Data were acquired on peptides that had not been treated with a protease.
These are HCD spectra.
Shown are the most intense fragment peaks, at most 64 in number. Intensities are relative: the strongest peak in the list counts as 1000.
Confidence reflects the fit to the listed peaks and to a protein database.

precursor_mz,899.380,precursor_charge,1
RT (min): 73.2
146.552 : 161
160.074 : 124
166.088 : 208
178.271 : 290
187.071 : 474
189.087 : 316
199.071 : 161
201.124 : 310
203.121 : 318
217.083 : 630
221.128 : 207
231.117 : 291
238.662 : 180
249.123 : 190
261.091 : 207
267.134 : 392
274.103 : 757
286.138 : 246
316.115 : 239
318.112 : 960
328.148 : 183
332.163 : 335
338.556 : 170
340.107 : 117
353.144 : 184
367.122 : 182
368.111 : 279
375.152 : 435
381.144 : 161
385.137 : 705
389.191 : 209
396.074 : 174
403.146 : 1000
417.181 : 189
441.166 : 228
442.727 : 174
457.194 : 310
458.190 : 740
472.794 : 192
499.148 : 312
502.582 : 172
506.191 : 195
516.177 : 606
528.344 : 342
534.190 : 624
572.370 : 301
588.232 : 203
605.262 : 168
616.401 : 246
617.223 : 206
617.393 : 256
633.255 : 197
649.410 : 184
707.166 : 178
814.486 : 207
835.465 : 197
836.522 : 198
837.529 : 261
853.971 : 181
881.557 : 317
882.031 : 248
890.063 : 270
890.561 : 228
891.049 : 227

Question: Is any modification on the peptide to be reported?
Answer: No, none to report.

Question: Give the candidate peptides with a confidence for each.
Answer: SEGEMVTF (0.99)

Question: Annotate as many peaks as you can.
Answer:
- 166.088: y1
- 189.087: a2
- 217.083: b2
- 249.123: y2-H2O
- 267.134: y2
- 274.103: b3
- 316.115: int(EGE)
- 318.112: int(GEM)
- 332.163: int(MVT)
- 375.152: a4
- 385.137: b4-H2O
- 403.146: b4
- 417.181: int(GEMV)
- 506.191: a5
- 516.177: b5-H2O
- 534.190: b5
- 605.262: a6
- 633.255: b6

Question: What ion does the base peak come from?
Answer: Ion: b4. m/z: 403.146. Corresponds to the first 4 residues (SEGE), charge 1+.

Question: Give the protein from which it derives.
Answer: Bifunctional glutamate/proline--tRNA ligase (EPRS1, P07814), residues 561 to 568.